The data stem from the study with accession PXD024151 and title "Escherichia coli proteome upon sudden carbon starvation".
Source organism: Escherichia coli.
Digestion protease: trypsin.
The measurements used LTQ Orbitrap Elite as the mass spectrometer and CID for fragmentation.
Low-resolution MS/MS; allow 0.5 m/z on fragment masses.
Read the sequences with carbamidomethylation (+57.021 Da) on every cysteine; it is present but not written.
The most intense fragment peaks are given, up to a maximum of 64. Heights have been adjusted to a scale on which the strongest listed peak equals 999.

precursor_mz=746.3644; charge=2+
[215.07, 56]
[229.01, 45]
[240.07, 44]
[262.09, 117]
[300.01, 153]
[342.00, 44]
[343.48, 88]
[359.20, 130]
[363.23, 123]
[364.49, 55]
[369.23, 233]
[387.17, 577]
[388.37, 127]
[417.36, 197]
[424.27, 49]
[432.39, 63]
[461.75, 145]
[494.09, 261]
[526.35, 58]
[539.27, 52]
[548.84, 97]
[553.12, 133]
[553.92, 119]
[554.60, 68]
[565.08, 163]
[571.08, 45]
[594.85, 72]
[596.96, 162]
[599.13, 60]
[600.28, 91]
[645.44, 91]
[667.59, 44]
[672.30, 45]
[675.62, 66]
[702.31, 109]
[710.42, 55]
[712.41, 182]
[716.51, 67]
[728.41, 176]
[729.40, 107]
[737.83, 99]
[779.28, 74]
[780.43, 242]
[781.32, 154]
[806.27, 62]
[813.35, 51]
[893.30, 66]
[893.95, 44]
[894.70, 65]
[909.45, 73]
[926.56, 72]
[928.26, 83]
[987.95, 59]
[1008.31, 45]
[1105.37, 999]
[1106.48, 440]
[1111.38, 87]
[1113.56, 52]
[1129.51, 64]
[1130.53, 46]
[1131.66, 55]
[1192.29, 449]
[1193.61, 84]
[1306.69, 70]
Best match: GEISPDINTAMTSR (prob. 99%)
Precursor error: +7.2 ppm | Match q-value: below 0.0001 | Order not fixed by the main ion series: G1-I3, N8-T9, S13-R14
Peak labels: 262.09 (y2) | 300.01 (b3) | 359.20 (a4) | 363.23 (y3) | 369.23 (b4-H2O) | 387.17 (b4) | 388.37 (b4 isotope) | 494.09 (y4) | 553.12 (y10++) | 565.08 (y5) | 571.08 (a6) | 596.96 (y11++) | 599.13 (b6) | 712.41 (b7) | 780.43 (y7) | 781.32 (y7 isotope) | 893.30 (y8) | 909.45 (b9-H2O) | 1008.31 (y9) | 1105.37 (y10) | 1106.48 (y10 isotope) | 1111.38 (b11-H2O) | 1129.51 (b11) | 1130.53 (b11 isotope) | 1192.29 (y11)